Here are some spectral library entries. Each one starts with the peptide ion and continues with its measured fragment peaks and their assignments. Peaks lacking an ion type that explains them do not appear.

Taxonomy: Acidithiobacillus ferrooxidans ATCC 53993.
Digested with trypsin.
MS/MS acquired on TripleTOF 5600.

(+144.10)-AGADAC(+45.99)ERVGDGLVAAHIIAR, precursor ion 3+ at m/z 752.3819
110.074 <55%> (imm H)
175.118 <43%> (y1)
344.200 <21%> (b3)
359.237 <19%> (y3)
459.226 <76%> (b4)
472.320 <22%> (y4)
703.304 <35%> (b13²⁺)
788.370 <44%> (b15²⁺)
850.521 <38%> (y8)
947.378 <22%> (b8-NH3)
1020.605 <100%> (y10)
1192.661 <60%> (y12)
1235.495 <52%> (b11)
1292.537 <25%> (b12)
1646.763 <47%> (b16)
1796.890 <66%> (y17)
How sure: almost certain

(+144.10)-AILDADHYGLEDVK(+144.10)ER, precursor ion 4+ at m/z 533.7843
110.074 <100%> (imm H)
145.110 <52%> (cleaved tag)
175.121 <26%> (y1)
216.150 <25%> (b1)
329.235 <39%> (b2)
338.214 <14%> (y4²⁺)
442.323 <21%> (b3)
545.300 <16%> (y8²⁺)
557.338 <41%> (b4)
675.419 <22%> (y4)
743.401 <36%> (b6)
790.459 <14%> (y5)
919.501 <11%> (y6)
1089.593 <23%> (y8)
1252.661 <15%> (y9)
How sure: almost certain

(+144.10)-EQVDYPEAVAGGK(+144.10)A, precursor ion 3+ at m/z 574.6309
145.110 <20%> (cleaved tag)
274.155 <9%> (b1)
402.210 <38%> (b2)
419.282 <12%> (y3)
458.288 <17%> (y4-H2O)
476.295 <61%> (y4)
501.284 <29%> (b3)
547.329 <42%> (y5)
616.302 <100%> (b4)
717.426 <8%> (y7)
751.370 <25%> (a5)
779.370 <54%> (b5)
1005.458 <15%> (b7)
How sure: almost certain

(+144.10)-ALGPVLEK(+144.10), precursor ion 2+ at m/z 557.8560
291.217 <100%> (y1)
386.248 <52%> (b3)
402.242 <27%> (y2-H2O)
420.251 <79%> (y2)
533.332 <61%> (y3)
582.379 <27%> (b5)
786.470 <30%> (y6)
How sure: almost certain

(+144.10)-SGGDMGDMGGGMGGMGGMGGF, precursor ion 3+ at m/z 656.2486
104.056 <24%> (imm M)
166.087 <16%> (y1)
461.211 <55%> (b4)
592.243 <18%> (b5)
649.267 <22%> (b6)
746.304 <14%> (b7-H2O)
764.296 <100%> (b7)
895.341 <17%> (b8)
952.349 <9%> (b9)
1009.381 <11%> (b10)
1048.415 <9%> (b11-H2O)
1066.394 <40%> (b11)
1311.485 <10%> (b14)
How sure: almost certain